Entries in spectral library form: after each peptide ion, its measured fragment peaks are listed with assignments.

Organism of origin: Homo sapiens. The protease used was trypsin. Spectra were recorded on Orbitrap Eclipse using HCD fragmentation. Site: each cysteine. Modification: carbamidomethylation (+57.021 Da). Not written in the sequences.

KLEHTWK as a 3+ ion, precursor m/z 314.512
m=121.317;h=4
m=129.102;h=17 = y1-H2O
m=130.065;h=5
m=130.086;h=8 = y1-NH3
m=141.753;h=3
m=147.112;h=10 = y1
m=147.557;h=3
m=158.964;h=5
m=159.092;h=8 = imm. W
m=161.002;h=25
m=215.138;h=8
m=221.005;h=100
m=229.036;h=10
m=232.136;h=9
m=267.108;h=3
m=281.771;h=3
m=286.154;h=6 = y4 2+
m=302.833;h=9
m=308.837;h=8 = parent-NH3 3+
m=333.191;h=7 = y2
m=372.801;h=3
m=389.699;h=4 = b6-NH3 2+
m=392.874;h=3
m=398.210;h=6 = b6 2+
m=407.214;h=8 = y6 2+
m=428.192;h=3
m=434.239;h=7 = y3
m=463.232;h=3
m=553.286;h=6 = y4-H2O
m=571.295;h=7 = y4
m=621.688;h=3
m=700.340;h=4 = y5
m=832.189;h=4
ID confidence: 0.99

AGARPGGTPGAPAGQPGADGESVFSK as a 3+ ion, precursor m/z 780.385
m=121.505;h=3
m=129.103;h=3 = y1-H2O
m=141.102;h=7 = internal AP-CO
m=147.113;h=3 = y1
m=155.082;h=8 = internal PG
m=169.097;h=13 = internal AP
m=226.119;h=17 = internal QP
m=229.016;h=5
m=229.047;h=4
m=234.145;h=6 = y2
m=243.145;h=17
m=326.182;h=5
m=341.145;h=9 = internal PGAD
m=354.176;h=31 = internal PAGQ
m=356.205;h=4 = b4
m=381.214;h=9 = y3
m=411.713;h=7 = b10 2+
m=425.218;h=3
m=438.228;h=5 = b11-H2O 2+
m=447.232;h=10 = b11 2+
m=468.260;h=3
m=481.765;h=3
m=495.759;h=13 = b12 2+
m=527.211;h=5 = internal PGADGE
m=531.276;h=4 = b13 2+
m=547.261;h=54 = y11 2+
m=559.789;h=4 = b14 2+
m=567.309;h=7
m=579.291;h=5
m=602.291;h=4 = y12-H2O 2+
m=614.241;h=4
m=623.820;h=4 = b15 2+
m=624.321;h=6 = b15 2+ isotope
m=640.351;h=5 = a8
m=650.341;h=5 = b8-H2O
m=651.337;h=3
m=667.860;h=4
m=668.345;h=20 = b8
m=695.296;h=4
m=713.313;h=4
m=715.335;h=6 = y15-NH3 2+
m=723.851;h=11 = y15 2+
m=753.377;h=14 = y7
m=763.385;h=3
m=822.416;h=16 = b10
m=860.383;h=5
m=865.462;h=38 = a11
m=868.406;h=11 = y8
m=893.458;h=100 = b11
m=939.442;h=6 = y9
m=996.466;h=16 = y10
m=1033.558;h=3 = a13
m=1061.544;h=8 = b13
m=1075.514;h=6 = y11-H2O
m=1093.517;h=89 = y11
m=1096.552;h=3
m=1118.574;h=14 = b14
m=1204.546;h=3 = y12-NH3
m=1218.633;h=15 = a15
m=1246.630;h=31 = b15
m=1248.646;h=5
m=1261.583;h=3 = y13-NH3
m=1278.602;h=7 = y13
m=1446.694;h=5 = y15
ID confidence: 0.99